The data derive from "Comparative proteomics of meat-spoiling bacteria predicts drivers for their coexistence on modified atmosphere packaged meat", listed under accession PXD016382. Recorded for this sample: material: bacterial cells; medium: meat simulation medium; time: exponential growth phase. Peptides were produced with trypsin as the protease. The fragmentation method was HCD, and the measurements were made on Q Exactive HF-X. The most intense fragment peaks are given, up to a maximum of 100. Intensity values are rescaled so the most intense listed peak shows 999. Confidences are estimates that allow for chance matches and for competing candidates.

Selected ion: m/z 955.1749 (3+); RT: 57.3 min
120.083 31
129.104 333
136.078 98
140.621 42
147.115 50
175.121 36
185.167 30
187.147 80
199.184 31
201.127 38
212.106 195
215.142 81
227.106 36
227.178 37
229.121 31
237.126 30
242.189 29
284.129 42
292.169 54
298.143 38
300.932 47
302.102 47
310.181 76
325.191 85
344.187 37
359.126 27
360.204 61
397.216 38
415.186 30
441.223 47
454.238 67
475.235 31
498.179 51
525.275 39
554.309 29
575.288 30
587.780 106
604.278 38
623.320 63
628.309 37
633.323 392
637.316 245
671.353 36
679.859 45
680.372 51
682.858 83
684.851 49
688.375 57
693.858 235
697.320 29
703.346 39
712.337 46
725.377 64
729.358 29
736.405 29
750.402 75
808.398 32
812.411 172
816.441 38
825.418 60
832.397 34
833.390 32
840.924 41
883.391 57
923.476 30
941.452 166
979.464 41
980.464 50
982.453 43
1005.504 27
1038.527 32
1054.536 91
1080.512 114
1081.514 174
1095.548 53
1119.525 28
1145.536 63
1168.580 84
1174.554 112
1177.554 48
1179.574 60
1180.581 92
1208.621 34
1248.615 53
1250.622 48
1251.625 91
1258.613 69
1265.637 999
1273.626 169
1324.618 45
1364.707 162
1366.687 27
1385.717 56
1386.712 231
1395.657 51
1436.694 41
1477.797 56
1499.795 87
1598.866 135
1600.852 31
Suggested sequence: KYPGEIQGDADVLIVPNIESGNLMYK 99%
Monoisotopic mass: 2862.4473 Da; Mass error: +19.4 ppm; Share of listed intensity explained: 66%; Cleavages seen: 18 of 25; Protein: Phosphotransacetylase (BTBSAS_100103, A0A291BVQ7); Species: Brochothrix thermosphacta; Neutral mass: 2862.503 Da
Fragment annotation: y1 = 147.12 | y2 = 310.18 | y3 = 441.22 | y4 = 554.31 | y6 = 725.38 | y7 = 812.41 | y8 = 941.45 | y9 = 1054.54 | y10 = 1168.58 | y11 = 1265.64 | y11++ = 633.32 | y12 = 1364.71 | y12++ = 682.86 | y13 = 1477.80 | b2 = 292.17 | b5 = 575.29 | b6 = 688.38 | b7 = 816.44 | b11 = 1174.55 | b11++ = 587.78 | b12 = 1273.63 | b12++ = 637.32 | b13 = 1386.71 | b13++ = 693.86 | b14 = 1499.80 | b14++ = 750.40 | b15 = 1598.87 | y1-H2O = 129.10 | y11-NH3 = 1248.62 | b6-NH3 = 671.35 | b12-H2O++ = 628.31 | b13-H2O++ = 684.85 | int LI-CO = 199.18 | int PN = 212.11 | int LI = 227.18 | int PGE = 284.13 | int DAD = 302.10 | int PNI = 325.19 | int GDAD = 359.13 | int PGEI = 397.22 | int PNIE = 454.24 | int PGEIQ = 525.28 | Y immonium = 136.08
Probable second peptide in the scan: TLEEGQAVTFEVEDGQR [z=2] - y1 = 175.12 | b2 = 215.14 | b3 = 344.19 | y3 = 360.20 | y4 = 475.24 | y5 = 604.28 | y6 = 703.35 | y7 = 832.40 | y8 = 979.46 | y9 = 1080.51 | y10 = 1179.57 | y11 = 1250.62